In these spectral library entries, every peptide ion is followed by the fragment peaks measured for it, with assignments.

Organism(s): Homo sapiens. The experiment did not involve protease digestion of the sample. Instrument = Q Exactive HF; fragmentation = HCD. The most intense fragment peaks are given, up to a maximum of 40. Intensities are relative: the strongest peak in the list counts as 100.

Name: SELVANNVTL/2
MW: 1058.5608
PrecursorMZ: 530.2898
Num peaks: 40
74.061 27 T immonium
84.045 13 E-H2O immonium
84.081 21
86.097 100 L/I immonium
87.056 10 N immonium
101.071 8
102.055 18 E immonium
110.072 20
118.086 8
120.081 18
129.102 33
132.102 40 y1
136.076 25
159.076 6
169.134 13
171.077 6
173.092 7
185.128 6
187.144 23
189.087 20 a2
197.129 7
200.139 6
201.087 9
201.123 8 int(VT)
215.140 15 y2-H2O
217.082 49 b2
223.156 12
229.093 6 int(NN)
233.150 46 y2
251.150 7
300.130 8 int(ANN)
302.179 6
330.166 26 b3
369.177 10
382.180 6
396.182 10
399.200 9 int(VANN)
417.702 8
467.236 6
728.357 6 b7
Chance of being right: 99%

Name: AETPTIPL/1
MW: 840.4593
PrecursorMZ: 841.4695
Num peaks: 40
70.066 57 P immonium
72.082 18
84.081 30
86.097 58 L/I immonium
110.072 10
129.102 29
171.113 11 int(TP-CO)
181.097 78 int(TP-H2O)
185.129 13
199.108 53 int(TP)
201.087 22 b2
213.403 29
216.134 18
229.155 100 y2
266.187 10
282.145 35 int(TPT-H2O)
284.197 28
294.181 76 int(PTI-H2O)
300.156 10 int(TPT)
302.135 47 b3
312.192 38 int(PTI)
314.171 10
342.240 11 y3
370.197 15
383.229 13
395.229 16
397.208 10
415.218 20
464.214 26
466.266 10
482.225 52 b5-H2O
494.262 13
500.236 20 b5
512.272 11
540.341 10 y5
567.314 19
577.298 32
585.323 9 a6
595.310 63 b6-H2O
613.319 25 b6
Chance of being right: 95%